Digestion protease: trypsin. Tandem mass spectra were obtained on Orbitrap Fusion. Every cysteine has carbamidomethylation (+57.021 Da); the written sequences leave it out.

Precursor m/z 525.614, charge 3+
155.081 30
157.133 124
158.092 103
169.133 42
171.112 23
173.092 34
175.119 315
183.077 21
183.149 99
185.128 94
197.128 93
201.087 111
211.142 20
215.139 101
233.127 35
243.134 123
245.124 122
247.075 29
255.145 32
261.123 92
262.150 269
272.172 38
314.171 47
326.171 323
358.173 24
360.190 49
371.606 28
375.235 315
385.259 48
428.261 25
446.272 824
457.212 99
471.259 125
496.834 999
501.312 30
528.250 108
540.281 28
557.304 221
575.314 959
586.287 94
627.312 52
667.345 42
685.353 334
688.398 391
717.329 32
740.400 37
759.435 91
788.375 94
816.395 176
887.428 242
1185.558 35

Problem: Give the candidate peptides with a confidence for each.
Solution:
#1 VPYPIDMALEALSR (confidence 0.99)

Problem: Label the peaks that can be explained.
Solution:
575.314	y(5)
446.272	y(4)
688.398	y(6)
685.353	b(6)
326.171	int. PID
175.119	y(1)
375.235	y(3)
262.150	y(2)
887.428	b(8)
557.304	y(5)-H2O
816.395	b(7)
471.259	int. PYPI
157.133	int. AL-CO
243.134	int. LE
245.124	y(2)-NH3
201.087	int. EA
528.250	int. PIDMA
158.092	y(1)-NH3
215.139	int. LE-CO
457.212	int. PIDM
183.149	int. PI-CO
586.287	int. PYPID
185.128	int. AL
197.128	b(2)
261.123	int. PY
759.435	y(7)
360.190	b(3)
314.171	int. ALE
169.133	a(2)
667.345	b(6)-H2O
233.127	int. PY-CO
173.092	int. EA-CO
717.329	int. PYPIDM
247.075	int. DM
428.261	y(4)-H2O
358.173	int. PYP
183.077	int. EA-H2O
211.142	int. PI